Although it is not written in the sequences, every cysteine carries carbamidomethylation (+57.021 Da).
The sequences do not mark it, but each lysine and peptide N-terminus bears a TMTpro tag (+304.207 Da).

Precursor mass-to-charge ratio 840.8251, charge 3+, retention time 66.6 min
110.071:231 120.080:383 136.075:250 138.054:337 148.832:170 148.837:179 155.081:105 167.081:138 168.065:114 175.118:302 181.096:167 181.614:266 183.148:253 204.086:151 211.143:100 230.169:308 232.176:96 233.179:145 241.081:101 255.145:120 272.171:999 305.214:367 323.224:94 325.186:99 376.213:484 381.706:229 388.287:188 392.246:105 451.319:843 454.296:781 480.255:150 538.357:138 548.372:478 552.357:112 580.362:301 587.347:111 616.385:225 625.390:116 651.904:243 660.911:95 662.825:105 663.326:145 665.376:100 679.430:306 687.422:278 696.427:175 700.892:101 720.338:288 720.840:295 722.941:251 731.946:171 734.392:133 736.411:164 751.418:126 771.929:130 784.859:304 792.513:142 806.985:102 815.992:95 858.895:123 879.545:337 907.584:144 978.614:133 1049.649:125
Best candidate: SKT[+79.9663]PVQAAAVSIVEK [98%]
Chemical formula: C91[13C]21H194N21[15N]6O34P
Backbone bonds with an ion: 10 of 14
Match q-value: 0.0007
From protein: Msx2-interacting protein (SPEN, Q96T58)
Location: 1824-1838
Species: Homo sapiens
Observed mass: 2519.453 Da
Residues the ladder does not order: K2-Q6
Fragment ions:
110.071 231 n/a
120.080 383 n/a
136.075 250 n/a
138.054 337 n/a
148.832 170 n/a
148.837 179 n/a
155.081 105 n/a
167.081 138 n/a
168.065 114 n/a
175.118 302 n/a
181.096 167 n/a
181.614 266 n/a
183.148 253 n/a
204.086 151 n/a
211.143 100 n/a
230.169 308 n/a
232.176 96 n/a
233.179 145 n/a
241.081 101 n/a
255.145 120 n/a
272.171 999 n/a
305.214 367 whole tag
323.224 94 n/a
325.186 99 internal PVQ
376.213 484 n/a
381.706 229 n/a
388.287 188 n/a
392.246 105 b1
451.319 843 y1
454.296 781 b3-H3PO4²⁺
480.255 150 n/a
538.357 138 n/a
548.372 478 n/a
552.357 112 b5-H3PO4²⁺
580.362 301 y2
587.347 111 n/a
616.385 225 b6-H3PO4²⁺
625.390 116 n/a
651.904 243 b7-H3PO4²⁺
660.911 95 n/a
662.825 105 n/a
663.326 145 n/a
665.376 100 b6²⁺
679.430 306 y3
687.422 278 b8-H3PO4²⁺
696.427 175 n/a
700.892 101 b7²⁺
720.338 288 n/a
720.840 295 n/a
722.941 251 b9-H3PO4²⁺
731.946 171 n/a
734.392 133 n/a
736.411 164 b8²⁺
751.418 126 n/a
771.929 130 b9²⁺
784.859 304 n/a
792.513 142 y4
806.985 102 n/a
815.992 95 b11-H3PO4²⁺
858.895 123 n/a
879.545 337 y5
907.584 144 b3-H3PO4
978.614 133 y6
1049.649 125 y7

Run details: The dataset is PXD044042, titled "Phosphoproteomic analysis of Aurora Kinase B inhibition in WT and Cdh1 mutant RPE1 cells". The analysed material came from Homo sapiens. enzyme=trypsin. Recorded with HCD fragmentation (instrument: Orbitrap Eclipse).